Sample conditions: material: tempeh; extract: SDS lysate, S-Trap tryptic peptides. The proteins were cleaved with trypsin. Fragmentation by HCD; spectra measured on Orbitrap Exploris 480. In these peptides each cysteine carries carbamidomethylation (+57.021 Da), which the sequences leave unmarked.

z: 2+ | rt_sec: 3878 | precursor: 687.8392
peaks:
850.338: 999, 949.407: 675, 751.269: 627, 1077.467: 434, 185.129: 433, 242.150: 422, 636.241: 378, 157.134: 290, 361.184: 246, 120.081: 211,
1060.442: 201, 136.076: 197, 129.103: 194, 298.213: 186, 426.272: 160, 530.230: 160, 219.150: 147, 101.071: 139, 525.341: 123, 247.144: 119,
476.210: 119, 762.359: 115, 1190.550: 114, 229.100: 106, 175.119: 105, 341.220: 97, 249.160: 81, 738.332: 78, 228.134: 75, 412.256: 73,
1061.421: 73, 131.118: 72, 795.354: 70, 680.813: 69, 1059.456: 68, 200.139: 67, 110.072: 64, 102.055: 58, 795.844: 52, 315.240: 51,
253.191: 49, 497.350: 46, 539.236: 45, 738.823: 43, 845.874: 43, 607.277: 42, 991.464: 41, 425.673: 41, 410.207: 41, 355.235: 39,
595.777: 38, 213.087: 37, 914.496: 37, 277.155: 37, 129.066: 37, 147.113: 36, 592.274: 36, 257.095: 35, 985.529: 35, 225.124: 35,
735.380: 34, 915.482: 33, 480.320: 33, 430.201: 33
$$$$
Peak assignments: 101.07 [immonium Q] | 102.06 [immonium E] | 157.13 [a2] | 175.12 [y1] | 185.13 [b2] | 200.14 [internal QV-CO] | 228.13 [internal QV] | 242.15 [internal IQ] | 298.21 [b3] | 341.22 [internal IQV] | 355.24 [internal LIQ] | 361.18 [y3] | 425.67 [y7^2] | 426.27 [b4] | 476.21 [y4] | 525.34 [b5] | 530.23 [y9-H2O^2] | 539.24 [y9^2] | 595.78 [y10^2] | 636.24 [y5] | 751.27 [y6] | 850.34 [y7] | 949.41 [y8] | 1059.46 [y9-H2O] | 1060.44 [y9-NH3] | 1077.47 [y9] | 1190.55 [y10]
Proposed peptide: ALIQVVN(+0.98)CN(+0.98)GER
Assignment confidence: confident
Modifications: deamidation on N7 and deamidation on N9
Precursor error: +2.1 ppm
Backbone bonds with an ion: 9 of 11
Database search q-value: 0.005
Precursor neutral mass: 1373.664 Da
Order not shown by the fragments: A1-L2, G10-E11